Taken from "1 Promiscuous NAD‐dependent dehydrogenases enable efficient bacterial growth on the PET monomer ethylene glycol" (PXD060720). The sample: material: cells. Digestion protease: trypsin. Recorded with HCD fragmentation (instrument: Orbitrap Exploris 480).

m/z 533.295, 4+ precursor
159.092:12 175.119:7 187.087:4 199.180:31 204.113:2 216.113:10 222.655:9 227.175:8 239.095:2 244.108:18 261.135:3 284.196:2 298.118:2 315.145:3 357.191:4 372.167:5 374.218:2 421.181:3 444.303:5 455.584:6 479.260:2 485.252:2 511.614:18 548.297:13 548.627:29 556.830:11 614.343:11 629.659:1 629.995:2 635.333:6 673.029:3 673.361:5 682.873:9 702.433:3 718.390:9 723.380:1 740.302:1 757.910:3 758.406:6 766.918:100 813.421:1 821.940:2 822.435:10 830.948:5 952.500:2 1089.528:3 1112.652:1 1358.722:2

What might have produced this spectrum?
ILGWQPAHDLQAGLADLRR
Chance of being right: 99%

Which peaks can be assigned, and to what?
mz,ion
159.092,imm. W
175.119,y1
199.180,a2
216.113,GW-CO internal
222.655,y3^2
227.175,b2
244.108,GW internal
284.196,b3
315.145,WQ internal
357.191,LGW internal
372.167,GWQ internal
421.181,PAHD internal
444.303,y3
455.584,y12^3
479.260,y13^3
485.252,LGWQ internal
511.614,y14^3
556.830,y10^2
614.343,y11^2
635.333,y17^3
673.029,y18^3
673.361,y18^3 isotope
682.873,y12^2
718.390,y13^2
757.910,y14-H2O^2
758.406,y14-NH3^2
766.918,y14^2
821.940,y15-H2O^2
822.435,y15-NH3^2
830.948,y15^2
952.500,y17^2
1112.652,y10

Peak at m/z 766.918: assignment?
The peak at m/z 766.918 is the ion y14^2, which here means the last 14 residues (PAHDLQAGLADLRR), charge 2+.

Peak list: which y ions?
y1, y3, y10, y11, y12, y13, y14, y15, y17 and y18.

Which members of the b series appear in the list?
b2 and b3.